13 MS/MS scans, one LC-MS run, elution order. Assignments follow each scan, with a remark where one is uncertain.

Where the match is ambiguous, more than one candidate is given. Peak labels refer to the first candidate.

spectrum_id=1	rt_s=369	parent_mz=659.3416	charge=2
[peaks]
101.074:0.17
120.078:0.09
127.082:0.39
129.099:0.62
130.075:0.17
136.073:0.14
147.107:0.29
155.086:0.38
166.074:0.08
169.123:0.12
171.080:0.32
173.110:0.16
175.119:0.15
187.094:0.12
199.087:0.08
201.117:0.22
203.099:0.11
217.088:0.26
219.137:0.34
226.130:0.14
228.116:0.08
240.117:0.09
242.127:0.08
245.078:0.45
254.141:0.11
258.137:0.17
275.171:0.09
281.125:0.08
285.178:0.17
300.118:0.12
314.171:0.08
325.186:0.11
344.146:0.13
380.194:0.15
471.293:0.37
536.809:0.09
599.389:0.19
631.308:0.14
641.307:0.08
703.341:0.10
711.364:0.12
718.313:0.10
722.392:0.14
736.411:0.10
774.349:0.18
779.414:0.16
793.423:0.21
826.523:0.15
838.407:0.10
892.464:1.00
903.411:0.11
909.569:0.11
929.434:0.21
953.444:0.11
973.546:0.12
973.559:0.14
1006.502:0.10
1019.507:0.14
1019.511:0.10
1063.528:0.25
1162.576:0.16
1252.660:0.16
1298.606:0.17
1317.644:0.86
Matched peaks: b_2 (245.078) | y_2 (275.171) | b_3 (344.146) | y_4 (471.293) | y_9++ (536.809) | y_5 (599.389) | b_6 (718.313) | y_7 (826.523) | y_8 (973.546)
Candidates, best first:
- DEVM(+15.99)NIKPVQK as its M+1 isotope [60%]
- something else [40%]

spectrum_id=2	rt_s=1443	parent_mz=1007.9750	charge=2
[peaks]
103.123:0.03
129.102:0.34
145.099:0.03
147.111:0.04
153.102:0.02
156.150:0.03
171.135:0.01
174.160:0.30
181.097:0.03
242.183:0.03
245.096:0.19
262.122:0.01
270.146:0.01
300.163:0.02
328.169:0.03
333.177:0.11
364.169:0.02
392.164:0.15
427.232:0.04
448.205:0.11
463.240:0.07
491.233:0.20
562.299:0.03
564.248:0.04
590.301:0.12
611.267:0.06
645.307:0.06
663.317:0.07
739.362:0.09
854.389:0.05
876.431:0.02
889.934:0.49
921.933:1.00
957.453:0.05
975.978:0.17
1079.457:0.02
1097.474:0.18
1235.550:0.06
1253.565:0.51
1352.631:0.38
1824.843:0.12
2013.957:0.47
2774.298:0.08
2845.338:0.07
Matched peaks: y_1-H2O (129.102) | a_2 (145.099) | y_1 (147.111) | internal PM(+15.99) (245.096) | b_3 (270.146) | y_3 (333.177) | internal PM(+15.99)F (392.164) | y_4 (448.205) | internal PM(+15.99)FV (491.233) | b_5 (564.248) | internal PM(+15.99)FVV (590.301) | y_5 (611.267) | b_6-H2O (645.307) | b_6 (663.317) | y_6 (739.362) | y_7 (854.389) | y_16-CH4SO++ (889.934) | y_16++ (921.933) | y_17++ (957.453) | precursor-CH4SO++ (975.978) | y_9-H2O (1079.457) | y_9 (1097.474) | y_11-H2O (1235.550) | y_11 (1253.565) | y_12 (1352.631) | y_16-H2O (1824.843)
Candidates, best first:
- TAPM(+15.99)FVVGVNEDKYN(+0.98)GEK [98%]
Order not shown by the fragments: M4-F5, G8-V9, N10-E11, G16-E17

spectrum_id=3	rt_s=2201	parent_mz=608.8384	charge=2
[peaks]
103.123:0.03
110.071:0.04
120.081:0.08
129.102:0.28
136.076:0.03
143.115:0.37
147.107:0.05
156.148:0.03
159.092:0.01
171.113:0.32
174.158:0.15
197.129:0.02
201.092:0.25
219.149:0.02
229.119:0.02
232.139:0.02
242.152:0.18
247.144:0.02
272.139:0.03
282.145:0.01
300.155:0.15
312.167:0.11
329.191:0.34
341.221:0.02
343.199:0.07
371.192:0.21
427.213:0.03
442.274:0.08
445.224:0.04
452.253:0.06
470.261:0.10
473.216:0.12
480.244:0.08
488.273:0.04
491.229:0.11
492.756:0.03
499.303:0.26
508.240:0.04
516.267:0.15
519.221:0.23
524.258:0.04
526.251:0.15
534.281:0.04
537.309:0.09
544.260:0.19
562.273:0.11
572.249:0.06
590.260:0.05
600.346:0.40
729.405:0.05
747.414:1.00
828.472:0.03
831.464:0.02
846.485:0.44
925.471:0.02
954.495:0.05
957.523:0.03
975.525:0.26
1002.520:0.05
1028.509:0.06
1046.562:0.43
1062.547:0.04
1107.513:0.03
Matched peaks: imm(F) (120.081) | b_2 (171.113) | internal VF-CO (219.149) | internal EV (229.119) | y_2 (232.139) | b_3 (242.152) | internal VF (247.144) | internal VAE-H2O (282.145) | internal VAE (300.155) | y_3-NH3 (312.167) | y_3 (329.191) | a_4 (343.199) | b_4 (371.192) | y_4 (442.274) | b_5-H2O (452.253) | b_5 (470.261) | y_5 (499.303) | y_6 (600.346) | y_7-H2O (729.405) | y_7 (747.414) | y_8-H2O (828.472) | y_8 (846.485) | y_9-H2O (957.523) | y_9 (975.525) | y_10 (1046.562)
Candidates, best first:
- AVAEVFTGIPGR [99%]
Specificity: one end was not made by the enzyme | Order not shown by the fragments: A1-V2, G11-R12

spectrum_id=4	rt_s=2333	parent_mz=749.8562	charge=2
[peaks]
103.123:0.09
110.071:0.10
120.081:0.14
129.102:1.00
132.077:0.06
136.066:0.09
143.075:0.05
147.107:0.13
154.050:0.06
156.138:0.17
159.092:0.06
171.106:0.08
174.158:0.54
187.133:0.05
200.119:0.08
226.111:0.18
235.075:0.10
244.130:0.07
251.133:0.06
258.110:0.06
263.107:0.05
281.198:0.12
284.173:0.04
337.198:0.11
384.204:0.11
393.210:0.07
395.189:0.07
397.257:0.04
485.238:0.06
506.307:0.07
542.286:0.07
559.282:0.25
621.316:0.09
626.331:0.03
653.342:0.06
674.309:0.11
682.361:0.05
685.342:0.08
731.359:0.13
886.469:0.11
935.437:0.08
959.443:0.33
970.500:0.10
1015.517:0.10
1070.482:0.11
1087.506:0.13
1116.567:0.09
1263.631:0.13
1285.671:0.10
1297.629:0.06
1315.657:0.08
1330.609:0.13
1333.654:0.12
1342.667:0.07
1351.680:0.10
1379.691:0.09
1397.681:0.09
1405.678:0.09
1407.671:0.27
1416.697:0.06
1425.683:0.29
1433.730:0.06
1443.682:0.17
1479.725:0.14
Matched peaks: imm(H) (110.071) | imm(F) (120.081) | y_1-H2O (129.102) | b_2 (235.075) | y_2 (284.173) | y_3 (397.257) | y_8 (886.469) | y_9 (1015.517) | y_10 (1116.567) | y_11 (1263.631)
Candidates, best first:
- SM(+15.99)FTEGFLGDLHK as its M+1 isotope [80%]
- something else [20%]

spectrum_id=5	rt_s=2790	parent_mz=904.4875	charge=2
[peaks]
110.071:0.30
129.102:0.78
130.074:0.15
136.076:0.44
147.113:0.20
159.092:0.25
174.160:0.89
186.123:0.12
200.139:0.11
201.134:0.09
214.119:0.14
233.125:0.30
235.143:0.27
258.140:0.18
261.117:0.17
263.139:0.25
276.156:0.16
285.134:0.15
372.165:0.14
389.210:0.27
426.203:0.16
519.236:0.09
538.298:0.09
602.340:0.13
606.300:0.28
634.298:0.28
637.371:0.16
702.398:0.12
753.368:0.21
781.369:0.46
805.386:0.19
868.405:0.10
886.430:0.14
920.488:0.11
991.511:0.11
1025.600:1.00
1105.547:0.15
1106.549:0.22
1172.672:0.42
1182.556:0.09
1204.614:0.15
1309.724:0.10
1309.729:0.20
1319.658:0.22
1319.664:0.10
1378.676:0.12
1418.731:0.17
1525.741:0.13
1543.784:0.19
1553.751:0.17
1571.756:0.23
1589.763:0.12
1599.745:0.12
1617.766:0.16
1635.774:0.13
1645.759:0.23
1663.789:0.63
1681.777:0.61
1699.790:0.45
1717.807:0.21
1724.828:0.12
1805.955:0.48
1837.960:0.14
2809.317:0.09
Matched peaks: imm(H) (110.071) | y_1-H2O (129.102) | imm(Y) (136.076) | y_1 (147.113) | a_2 (235.143) | b_2 (263.139) | y_2 (276.156) | internal YAH (372.165) | b_3 (426.203) | internal YAHF (519.236) | internal PINVN (538.298) | a_5 (606.300) | b_5 (634.298) | internal PINVNV (637.371) | a_6 (753.368) | b_6 (781.369) | b_8 (991.511) | y_9 (1025.600) | b_9 (1105.547) | b_9 13C (1106.549) | y_10 (1172.672) | b_10 (1204.614) | y_11 (1309.724) | precursor (1805.955)
Candidates, best first:
- YVYAHFPINVNVIEK as its M+2 isotope [99%]
Order not shown by the fragments: Y1-V2, P7-I8, N11-I13

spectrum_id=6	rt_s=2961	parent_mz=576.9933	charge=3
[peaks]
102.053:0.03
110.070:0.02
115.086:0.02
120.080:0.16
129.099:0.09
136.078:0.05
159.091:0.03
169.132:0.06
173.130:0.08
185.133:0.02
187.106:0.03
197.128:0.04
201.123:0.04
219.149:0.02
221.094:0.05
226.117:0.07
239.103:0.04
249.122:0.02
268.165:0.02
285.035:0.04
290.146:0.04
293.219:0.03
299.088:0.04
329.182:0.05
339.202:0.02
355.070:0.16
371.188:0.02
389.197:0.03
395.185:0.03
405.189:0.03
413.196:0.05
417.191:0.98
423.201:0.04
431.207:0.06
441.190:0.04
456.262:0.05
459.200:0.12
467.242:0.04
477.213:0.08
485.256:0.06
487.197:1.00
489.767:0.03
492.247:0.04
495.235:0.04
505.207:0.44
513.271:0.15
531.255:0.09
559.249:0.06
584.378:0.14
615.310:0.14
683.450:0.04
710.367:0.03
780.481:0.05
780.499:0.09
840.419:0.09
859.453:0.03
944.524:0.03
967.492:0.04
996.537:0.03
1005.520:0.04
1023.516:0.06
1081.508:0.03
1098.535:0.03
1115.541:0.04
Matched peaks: imm(Y) (136.078) | a_2 (173.130) | b_2 (201.123) | b_3 (329.182) | b_4 (492.247) | y_6 (584.378) | y_7 (683.450) | y_8 (780.499)
Candidates, best first:
- TVQYVLEDPVAGPLVK as its M+1 isotope [70%]
- something else [30%]

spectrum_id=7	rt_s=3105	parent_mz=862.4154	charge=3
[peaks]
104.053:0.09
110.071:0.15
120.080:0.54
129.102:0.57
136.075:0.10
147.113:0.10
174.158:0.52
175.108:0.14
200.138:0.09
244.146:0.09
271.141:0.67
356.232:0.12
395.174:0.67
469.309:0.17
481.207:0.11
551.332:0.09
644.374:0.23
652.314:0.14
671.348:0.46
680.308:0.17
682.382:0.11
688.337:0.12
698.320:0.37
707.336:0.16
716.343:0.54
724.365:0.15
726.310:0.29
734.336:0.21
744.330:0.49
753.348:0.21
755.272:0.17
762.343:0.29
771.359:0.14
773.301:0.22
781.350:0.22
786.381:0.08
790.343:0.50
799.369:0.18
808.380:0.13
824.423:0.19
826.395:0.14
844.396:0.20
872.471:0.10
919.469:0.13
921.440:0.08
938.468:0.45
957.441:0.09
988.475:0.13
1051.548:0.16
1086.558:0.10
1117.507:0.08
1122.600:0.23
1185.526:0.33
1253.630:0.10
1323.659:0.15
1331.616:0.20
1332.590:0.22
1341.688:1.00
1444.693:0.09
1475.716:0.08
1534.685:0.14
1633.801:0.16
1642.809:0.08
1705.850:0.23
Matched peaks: imm(M) (104.053) | imm(H) (110.071) | imm(F) (120.080) | y_1-H2O (129.102) | y_1 (147.113) | y_5 (551.332) | y_8 (824.423) | y_9-NH3 (921.440) | y_9 (938.468) | b_8 (957.441) | y_10 (1051.548) | y_11 (1122.600) | b_10 (1185.526) | y_12 (1253.630) | b_11 (1332.590) | b_13 (1534.685)
Candidates, best first:
- DSEFVEHLNNFMAINSADHIGPK [90%]
Order not shown by the fragments: D1-L8, S16-D18, H19-P22

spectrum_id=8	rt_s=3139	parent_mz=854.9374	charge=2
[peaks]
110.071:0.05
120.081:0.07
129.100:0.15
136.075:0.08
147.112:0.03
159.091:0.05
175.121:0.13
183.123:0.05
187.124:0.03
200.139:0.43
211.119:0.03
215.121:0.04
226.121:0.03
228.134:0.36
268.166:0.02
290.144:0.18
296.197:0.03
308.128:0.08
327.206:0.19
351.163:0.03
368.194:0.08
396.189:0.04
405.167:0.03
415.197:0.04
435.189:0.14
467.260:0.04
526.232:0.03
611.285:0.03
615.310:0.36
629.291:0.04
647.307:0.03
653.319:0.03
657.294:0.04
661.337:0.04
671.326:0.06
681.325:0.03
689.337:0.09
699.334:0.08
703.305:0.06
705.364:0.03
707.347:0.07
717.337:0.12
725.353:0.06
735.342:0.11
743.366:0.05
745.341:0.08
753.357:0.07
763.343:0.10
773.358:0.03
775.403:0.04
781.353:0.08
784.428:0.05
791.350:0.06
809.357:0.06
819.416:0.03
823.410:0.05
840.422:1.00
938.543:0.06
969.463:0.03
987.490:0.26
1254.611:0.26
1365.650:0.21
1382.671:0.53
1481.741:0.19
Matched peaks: imm(F) (120.081) | y_1 (175.121) | a_2 (200.139) | internal PQ (226.121) | b_2 (228.134) | y_2 (290.144) | b_3 (327.206) | internal QN(-17.03)GL (396.189) | internal N(-17.03)GLF (415.197) | y_5 (615.310) | b_7-NH3 (705.364) | y_6-H2O (725.353) | y_6 (743.366) | y_7 (840.422) | y_8 (987.490) | y_11 (1254.611) | y_12-NH3 (1365.650) | y_12 (1382.671) | y_13 (1481.741)
Candidates, best first:
- NLVQN(-17.03)GLFPQPLDDR [70%]
- something else [30%]

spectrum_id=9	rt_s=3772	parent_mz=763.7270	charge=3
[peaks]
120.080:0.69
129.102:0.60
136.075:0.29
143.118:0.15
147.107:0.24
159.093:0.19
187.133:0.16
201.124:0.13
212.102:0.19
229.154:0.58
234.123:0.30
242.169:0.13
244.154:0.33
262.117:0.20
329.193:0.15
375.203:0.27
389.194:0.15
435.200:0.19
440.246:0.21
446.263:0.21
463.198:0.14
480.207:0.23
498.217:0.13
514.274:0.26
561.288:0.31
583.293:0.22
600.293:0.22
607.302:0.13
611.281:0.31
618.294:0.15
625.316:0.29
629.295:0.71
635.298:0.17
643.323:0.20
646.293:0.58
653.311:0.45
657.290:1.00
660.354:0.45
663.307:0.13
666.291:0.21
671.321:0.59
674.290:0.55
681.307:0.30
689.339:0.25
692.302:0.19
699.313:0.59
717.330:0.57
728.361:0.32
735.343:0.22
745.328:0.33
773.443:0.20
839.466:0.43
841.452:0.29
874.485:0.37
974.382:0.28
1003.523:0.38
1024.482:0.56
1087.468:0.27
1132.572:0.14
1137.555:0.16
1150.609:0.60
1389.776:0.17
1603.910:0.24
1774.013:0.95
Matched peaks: imm(F) (120.080) | y_1-H2O (129.102) | imm(Y) (136.075) | y_4 (446.263) | y_5 (561.288) | y_6-NH3 (643.323) | y_6 (660.354) | y_7 (773.443) | y_8 (874.485) | y_9 (1003.523) | b_8 (1024.482) | y_10-H2O (1132.572) | b_9 (1137.555) | y_10 (1150.609)
Candidates, best first:
- IKENYTQM(+15.99)IFETIVDGEIK as its M+2 isotope [90%]
Order not shown by the fragments: I1-M8, G16-K19

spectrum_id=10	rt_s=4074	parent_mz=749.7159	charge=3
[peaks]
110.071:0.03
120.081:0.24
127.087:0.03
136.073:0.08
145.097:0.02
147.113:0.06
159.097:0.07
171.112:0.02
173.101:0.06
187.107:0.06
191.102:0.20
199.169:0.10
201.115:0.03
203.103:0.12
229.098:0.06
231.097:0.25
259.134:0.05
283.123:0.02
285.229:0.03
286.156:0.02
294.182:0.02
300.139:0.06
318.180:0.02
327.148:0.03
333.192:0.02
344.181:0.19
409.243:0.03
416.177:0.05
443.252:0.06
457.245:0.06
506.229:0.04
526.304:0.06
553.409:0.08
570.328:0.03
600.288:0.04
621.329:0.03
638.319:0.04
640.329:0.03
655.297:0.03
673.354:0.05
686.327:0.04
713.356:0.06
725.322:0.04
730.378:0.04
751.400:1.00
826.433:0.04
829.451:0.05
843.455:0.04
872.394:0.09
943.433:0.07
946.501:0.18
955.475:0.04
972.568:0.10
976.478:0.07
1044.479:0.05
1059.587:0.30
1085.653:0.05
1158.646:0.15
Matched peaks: imm(H) (110.071) | imm(F) (120.081) | y_2 (191.102) | b_5 (526.304) | y_12++ (638.319) | b_6 (673.354) | b_7-NH3 (713.356) | b_7 (730.378) | b_8-NH3 (826.433) | y_8 (829.451) | b_9-NH3 (955.475) | y_9 (976.478)
Candidates, best first:
- IINNAFGIEEGLM(+15.99)TTVHSITA [85%]
- something else [15%]
Specificity: one end was not made by the enzyme | Order not shown by the fragments: I1-A5, I8-E9, E10-L12, T14-I19, T20-A21

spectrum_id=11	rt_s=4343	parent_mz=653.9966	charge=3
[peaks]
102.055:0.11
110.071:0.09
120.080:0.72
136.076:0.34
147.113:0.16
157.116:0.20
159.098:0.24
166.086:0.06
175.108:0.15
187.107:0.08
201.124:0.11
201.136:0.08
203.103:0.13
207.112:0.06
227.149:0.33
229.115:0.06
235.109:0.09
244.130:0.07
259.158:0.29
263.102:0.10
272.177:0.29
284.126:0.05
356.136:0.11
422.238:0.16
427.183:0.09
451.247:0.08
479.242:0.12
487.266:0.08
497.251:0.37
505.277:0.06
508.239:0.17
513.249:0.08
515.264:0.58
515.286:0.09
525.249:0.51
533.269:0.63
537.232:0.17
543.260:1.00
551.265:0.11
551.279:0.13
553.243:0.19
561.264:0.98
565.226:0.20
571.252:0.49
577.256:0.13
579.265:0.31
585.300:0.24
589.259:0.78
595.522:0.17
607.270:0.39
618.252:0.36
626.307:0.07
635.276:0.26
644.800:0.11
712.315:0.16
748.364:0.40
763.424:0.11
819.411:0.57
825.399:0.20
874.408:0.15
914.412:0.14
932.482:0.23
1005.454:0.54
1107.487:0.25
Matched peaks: imm(E) (102.055) | imm(F) (120.080) | imm(Y) (136.076) | y_1 (147.113) | a_2 (175.108) | b_2 (203.103) | y_3 (422.238) | internal PEEA (427.183) | y_4 (585.300) | y_5 (748.364) | y_6 (819.411) | b_9 (914.412) | y_7 (932.482)
Candidates, best first:
- TTPEEADIGLIAYYFQK as its M+1 isotope [99%]
Order not shown by the fragments: P3-G9, F15-Q16

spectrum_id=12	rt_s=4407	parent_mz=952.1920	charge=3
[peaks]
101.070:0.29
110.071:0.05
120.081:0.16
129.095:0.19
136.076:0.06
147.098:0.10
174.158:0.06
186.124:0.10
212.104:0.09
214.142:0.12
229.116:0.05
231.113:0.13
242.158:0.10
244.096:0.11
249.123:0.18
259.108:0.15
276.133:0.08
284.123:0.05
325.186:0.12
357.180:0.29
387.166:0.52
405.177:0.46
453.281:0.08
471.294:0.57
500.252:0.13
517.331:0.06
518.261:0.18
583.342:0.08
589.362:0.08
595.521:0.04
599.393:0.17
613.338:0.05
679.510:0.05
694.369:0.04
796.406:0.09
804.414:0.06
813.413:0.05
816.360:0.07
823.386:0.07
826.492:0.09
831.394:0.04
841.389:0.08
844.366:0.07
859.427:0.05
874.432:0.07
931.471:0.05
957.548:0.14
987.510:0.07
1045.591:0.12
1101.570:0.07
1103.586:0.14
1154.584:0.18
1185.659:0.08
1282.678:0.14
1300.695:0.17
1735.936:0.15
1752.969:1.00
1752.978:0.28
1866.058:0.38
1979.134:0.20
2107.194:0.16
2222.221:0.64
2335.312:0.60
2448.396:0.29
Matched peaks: imm(Q) (101.070) | imm(F) (120.081) | internal PN (212.104) | a_2 (249.123) | b_2-H2O (259.108) | internal FQ (276.133) | internal LPN (325.186) | internal IDQ (357.180) | b_3-H2O (387.166) | b_3 (405.177) | y_4-H2O (453.281) | y_4 (471.294) | b_4-H2O (500.252) | b_4 (518.261) | y_5 (599.393) | b_5-H2O (613.338) | b_7 (874.432) | y_8 (957.548) | b_8 (987.510) | y_18-NH3++ (1045.591) | y_10 (1185.659) | y_11-H2O (1282.678) | y_11 (1300.695) | y_15-NH3 (1735.936) | y_15 (1752.969) | y_16 (1866.058) | y_17 (1979.134) | y_18 (2107.194) | y_19 (2222.221) | y_20 (2335.312) | y_21 (2448.396)
Candidates, best first:
- EFQIIDQLLPNLKDEVMNIKPVQK as its M+2 isotope [99%]
Order not shown by the fragments: E1-Q3, P10-K13, E15-V16, M17-I19, P21-K24

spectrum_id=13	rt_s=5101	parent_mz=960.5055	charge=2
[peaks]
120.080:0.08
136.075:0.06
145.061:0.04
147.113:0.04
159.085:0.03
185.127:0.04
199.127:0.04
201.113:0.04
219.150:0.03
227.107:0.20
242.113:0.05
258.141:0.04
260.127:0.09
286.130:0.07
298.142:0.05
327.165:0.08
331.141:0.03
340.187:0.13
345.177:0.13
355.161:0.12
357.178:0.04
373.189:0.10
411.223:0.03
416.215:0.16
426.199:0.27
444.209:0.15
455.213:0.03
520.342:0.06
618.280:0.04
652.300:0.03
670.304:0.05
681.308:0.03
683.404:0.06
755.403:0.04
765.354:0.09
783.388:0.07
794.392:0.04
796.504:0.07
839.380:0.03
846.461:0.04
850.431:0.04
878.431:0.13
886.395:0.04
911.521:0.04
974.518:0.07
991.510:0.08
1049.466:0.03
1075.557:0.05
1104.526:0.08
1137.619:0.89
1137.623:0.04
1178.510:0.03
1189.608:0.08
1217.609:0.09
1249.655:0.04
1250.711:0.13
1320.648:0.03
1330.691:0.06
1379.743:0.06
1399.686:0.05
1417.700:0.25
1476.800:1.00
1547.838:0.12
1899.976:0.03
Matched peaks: imm(F) (120.080) | imm(Y) (136.075) | y_1 (147.113) | internal LA (185.127) | internal PEI (340.187) | b_4-H2O (355.161) | internal N(+0.98)GLA (357.178) | internal LAPE (411.223) | a_5 (416.215) | b_5-H2O (426.199) | b_5 (444.209) | internal IPED (455.213) | internal PEDLY (618.280) | b_7-H2O (652.300) | b_7 (670.304) | internal PEIPED (681.308) | b_8 (783.388) | y_6 (796.504) | y_7 (911.521) | y_9 (1137.619) | y_10 (1250.711) | y_11 (1379.743) | y_12 (1476.800) | y_13 (1547.838)
Candidates, best first:
- SN(+0.98)GLAPEIPEDLYFLIK [95%]
Order not shown by the fragments: S1-L4, P9-E10, L12-I16

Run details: The peptides result from digestion with trypsin.